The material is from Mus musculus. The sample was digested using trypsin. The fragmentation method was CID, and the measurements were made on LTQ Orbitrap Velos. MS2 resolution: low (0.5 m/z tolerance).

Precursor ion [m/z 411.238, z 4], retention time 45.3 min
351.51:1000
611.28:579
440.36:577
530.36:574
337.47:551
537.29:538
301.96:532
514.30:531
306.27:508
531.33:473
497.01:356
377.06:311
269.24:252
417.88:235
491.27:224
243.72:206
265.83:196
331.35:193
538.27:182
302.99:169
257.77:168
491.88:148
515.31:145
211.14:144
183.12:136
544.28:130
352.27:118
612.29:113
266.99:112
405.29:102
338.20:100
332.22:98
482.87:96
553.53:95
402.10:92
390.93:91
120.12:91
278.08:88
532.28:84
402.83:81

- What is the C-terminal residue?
  R = arginine.

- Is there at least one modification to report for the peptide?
  Yes, it bears a TMT 6/10/11-plex tag on the N-terminus.

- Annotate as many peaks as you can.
  120.12,immonium F
257.77,b2^2
269.24,y4^2
331.35,b3^2
377.06,y9^3 or b1
417.88,y7^2
440.36,y3 or b5^2
491.27,y8^2
497.01,b6^2
514.30,b2
515.31,b2+i
537.29,y4
538.27,y4+i
553.53,b7^2

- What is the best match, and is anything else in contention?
  [TMT6plex]-FHFFALLPHQR (prob. 99%)